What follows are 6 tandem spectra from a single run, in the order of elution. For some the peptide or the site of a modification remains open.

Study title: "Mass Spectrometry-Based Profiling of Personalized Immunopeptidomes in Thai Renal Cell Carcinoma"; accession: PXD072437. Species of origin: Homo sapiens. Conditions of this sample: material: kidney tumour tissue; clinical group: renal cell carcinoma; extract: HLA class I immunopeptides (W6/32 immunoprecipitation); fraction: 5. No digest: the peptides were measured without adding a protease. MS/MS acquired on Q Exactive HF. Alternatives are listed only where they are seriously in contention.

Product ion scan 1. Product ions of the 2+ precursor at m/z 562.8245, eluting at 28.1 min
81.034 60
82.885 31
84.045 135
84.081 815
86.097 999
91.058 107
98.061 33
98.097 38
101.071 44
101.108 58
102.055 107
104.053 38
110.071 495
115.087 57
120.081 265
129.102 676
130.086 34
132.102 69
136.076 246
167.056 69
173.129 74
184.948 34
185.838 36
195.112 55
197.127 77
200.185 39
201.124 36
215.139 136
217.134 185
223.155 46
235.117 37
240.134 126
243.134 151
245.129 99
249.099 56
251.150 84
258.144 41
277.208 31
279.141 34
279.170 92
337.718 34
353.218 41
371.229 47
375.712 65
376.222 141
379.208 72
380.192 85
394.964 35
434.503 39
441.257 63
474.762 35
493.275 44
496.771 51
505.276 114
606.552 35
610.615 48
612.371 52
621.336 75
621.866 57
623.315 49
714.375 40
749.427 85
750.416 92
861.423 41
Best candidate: KELLQHPFL
Confidence: 80%
Competing matches: none
Ion assignments:
  132.102 y1+
  279.170 y2+
  376.222 y3+
  258.144 b2+
  371.229 b3+
  612.371 b5+
  749.427 b6+
  240.134 b2-H2O+
  353.218 b3-H2O+
  101.108 a1+
  379.208 LQH internal
  84.045 imm E-H2O
  84.081 imm K-NH3
  86.097 imm L/I
  101.071 imm Q
  102.055 imm E
  110.071 imm H
  120.081 imm F

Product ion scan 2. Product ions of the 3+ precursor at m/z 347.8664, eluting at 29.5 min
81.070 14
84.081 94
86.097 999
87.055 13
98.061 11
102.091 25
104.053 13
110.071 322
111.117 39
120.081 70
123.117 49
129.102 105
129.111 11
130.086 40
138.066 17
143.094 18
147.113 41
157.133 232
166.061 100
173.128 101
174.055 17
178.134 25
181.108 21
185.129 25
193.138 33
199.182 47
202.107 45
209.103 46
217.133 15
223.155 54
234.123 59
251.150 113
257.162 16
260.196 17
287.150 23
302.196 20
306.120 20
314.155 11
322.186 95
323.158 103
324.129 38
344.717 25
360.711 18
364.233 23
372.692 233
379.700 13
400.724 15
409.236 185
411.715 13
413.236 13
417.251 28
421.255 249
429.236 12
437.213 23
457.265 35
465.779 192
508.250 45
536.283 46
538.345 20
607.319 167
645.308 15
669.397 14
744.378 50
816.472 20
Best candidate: ALLHADFRV
Confidence: 95%
Competing matches: none
PTMs: none
Chemical formula: C48H76N14O12
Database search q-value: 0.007
Residues the ladder does not order: A1-L2, F7-V9
Ion assignments:
  421.255 y3+
  536.283 y4+
  607.319 y5+
  744.378 y6+
  372.692 y6++
  429.236 y7++
  185.129 b2+
  257.162 y2-NH3+
  157.133 a2+
  181.108 HA-CO internal
  209.103 HA internal
  223.155 LH-CO internal
  251.150 LH internal
  322.186 LHA internal
  324.129 HAD internal
  364.233 LLH internal
  437.213 LHAD internal
  86.097 imm L/I
  110.071 imm H
  120.081 imm F

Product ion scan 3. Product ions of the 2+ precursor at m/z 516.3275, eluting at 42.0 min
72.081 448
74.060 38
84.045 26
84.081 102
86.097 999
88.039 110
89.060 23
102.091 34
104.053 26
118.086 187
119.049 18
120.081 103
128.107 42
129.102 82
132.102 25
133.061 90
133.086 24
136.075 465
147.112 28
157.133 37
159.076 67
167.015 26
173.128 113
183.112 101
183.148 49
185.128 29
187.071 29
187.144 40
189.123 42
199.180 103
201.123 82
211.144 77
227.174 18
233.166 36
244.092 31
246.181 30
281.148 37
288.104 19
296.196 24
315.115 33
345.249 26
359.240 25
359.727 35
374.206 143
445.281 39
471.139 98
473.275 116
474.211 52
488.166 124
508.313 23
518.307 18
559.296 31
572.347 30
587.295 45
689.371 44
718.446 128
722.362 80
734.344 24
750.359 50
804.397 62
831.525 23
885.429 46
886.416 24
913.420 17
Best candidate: VTIPLYVVK
Confidence: 90%
Competing matches: none
PTMs: none
Chemical formula: C51H86N10O12
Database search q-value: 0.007
Residues the ladder does not order: V1-T2, P4-L5
Ion assignments:
  147.112 y1+
  246.181 y2+
  345.249 y3+
  508.313 y4+
  718.446 y6+
  359.727 y6++
  831.525 y7+
  201.123 b2+
  129.102 y1-H2O+
  183.112 b2-H2O+
  296.196 b3-H2O+
  173.128 a2+
  183.148 IP-CO internal
  211.144 IP internal
  374.206 PLY internal
  473.275 PLYV internal
  72.081 imm V
  74.060 imm T
  84.081 imm K-NH3
  86.097 imm L/I
  136.075 imm Y

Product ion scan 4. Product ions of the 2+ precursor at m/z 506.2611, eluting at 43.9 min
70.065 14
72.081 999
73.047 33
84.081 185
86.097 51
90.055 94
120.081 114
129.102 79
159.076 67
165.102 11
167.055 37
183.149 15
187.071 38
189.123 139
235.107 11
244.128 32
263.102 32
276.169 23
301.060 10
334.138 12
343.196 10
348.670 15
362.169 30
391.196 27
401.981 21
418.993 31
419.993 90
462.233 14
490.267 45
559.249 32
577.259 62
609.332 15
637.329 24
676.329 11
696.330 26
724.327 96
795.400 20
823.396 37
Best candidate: DAFKDFVVA
Confidence: 95%
Competing matches: none
PTMs: none
Chemical formula: C48H70N10O14
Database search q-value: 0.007
Residues the ladder does not order: D1-A2
Ion assignments:
  90.055 y1+
  189.123 y2+
  187.071 b2+
  334.138 b3+
  462.233 b4+
  577.259 b5+
  724.327 b6+
  823.396 b7+
  559.249 b5-H2O+
  159.076 a2+
  696.330 a6+
  795.400 a7+
  235.107 DF-CO internal
  244.128 KD internal
  263.102 DF internal
  276.169 FK internal
  362.169 DFV internal
  391.196 FKD internal
  490.267 KDFV internal
  72.081 imm V
  84.081 imm K-NH3
  120.081 imm F

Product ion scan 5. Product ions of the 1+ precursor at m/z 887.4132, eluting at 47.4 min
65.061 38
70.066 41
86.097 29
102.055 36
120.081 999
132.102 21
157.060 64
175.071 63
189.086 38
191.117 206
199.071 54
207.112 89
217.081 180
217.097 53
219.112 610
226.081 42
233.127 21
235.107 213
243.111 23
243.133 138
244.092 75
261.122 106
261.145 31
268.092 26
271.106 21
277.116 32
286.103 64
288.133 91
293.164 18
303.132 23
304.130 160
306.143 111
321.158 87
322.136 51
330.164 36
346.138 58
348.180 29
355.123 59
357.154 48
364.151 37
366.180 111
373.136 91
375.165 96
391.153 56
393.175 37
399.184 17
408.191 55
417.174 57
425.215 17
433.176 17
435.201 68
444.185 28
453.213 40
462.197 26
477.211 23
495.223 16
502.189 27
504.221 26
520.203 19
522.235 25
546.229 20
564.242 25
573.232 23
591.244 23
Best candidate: FAFSSSEL
Confidence: 95%
Competing matches: none
PTMs: none
Chemical formula: C41H58N8O14
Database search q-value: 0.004
Residues the ladder does not order: F1-A2
Ion assignments:
  132.102 y1+
  261.145 y2+
  348.180 y3+
  435.201 y4+
  522.235 y5+
  219.112 b2+
  366.180 b3+
  453.213 b4+
  243.133 y2-H2O+
  330.164 y3-H2O+
  504.221 y5-H2O+
  191.117 a2+
  425.215 a4+
  157.060 SS-H2O internal
  175.071 SS internal
  189.086 SE-CO internal
  199.071 SE-H2O internal
  207.112 FS-CO internal
  217.081 SE internal
  217.097 FS-H2O internal
  235.107 FS internal
  288.133 AFS-H2O internal
  304.130 FSS-H2O internal
  306.143 AFS internal
  322.136 FSS internal
  393.175 AFSS internal
  86.097 imm L/I
  102.055 imm E
  120.081 imm F

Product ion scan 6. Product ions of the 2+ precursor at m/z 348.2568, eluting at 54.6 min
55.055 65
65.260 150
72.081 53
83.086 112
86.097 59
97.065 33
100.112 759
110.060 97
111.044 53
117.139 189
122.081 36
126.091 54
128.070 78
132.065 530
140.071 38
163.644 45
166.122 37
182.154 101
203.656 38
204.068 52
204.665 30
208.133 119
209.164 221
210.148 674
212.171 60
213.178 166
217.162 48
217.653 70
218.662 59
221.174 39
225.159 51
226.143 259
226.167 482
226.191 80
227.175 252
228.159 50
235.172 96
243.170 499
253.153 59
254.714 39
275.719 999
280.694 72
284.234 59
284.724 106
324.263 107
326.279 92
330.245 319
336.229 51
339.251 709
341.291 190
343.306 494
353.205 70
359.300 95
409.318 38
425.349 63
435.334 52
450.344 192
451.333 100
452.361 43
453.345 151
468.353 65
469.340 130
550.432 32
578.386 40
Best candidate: no peptide assigned